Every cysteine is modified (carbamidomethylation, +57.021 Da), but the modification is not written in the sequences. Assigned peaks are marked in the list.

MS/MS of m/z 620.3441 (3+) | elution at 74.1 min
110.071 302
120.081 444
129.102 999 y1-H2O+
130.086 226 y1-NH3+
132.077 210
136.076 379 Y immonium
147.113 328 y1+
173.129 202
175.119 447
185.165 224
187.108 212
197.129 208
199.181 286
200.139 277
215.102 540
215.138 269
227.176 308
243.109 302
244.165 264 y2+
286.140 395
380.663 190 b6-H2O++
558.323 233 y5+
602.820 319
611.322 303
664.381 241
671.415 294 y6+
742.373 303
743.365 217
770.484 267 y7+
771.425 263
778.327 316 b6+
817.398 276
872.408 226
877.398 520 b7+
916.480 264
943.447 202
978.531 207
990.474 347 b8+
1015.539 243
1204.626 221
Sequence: RYCPNSVLVVIDAKPK - 99%
Formula: C83H139N23O23S
Calculated monoisotopic mass: 1858.0135 Da
Share of listed intensity explained: 36%

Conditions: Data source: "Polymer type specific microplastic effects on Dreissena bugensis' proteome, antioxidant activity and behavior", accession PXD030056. Sample origin: Dreissena rostriformis bugensis. Digestive gland lysed in urea/thiourea/CHAPS buffer, sonicated, reduced, alkylated and trypsin-digested in solution; nano-LC on PepMap C18 (50 cm) with 170 min gradient; Q Exactive HF-X data-dependent acquisition, top 15. Sample conditions: material: digestive gland. Proteolytic enzyme: trypsin. Mass spectrometer: Q Exactive HF-X.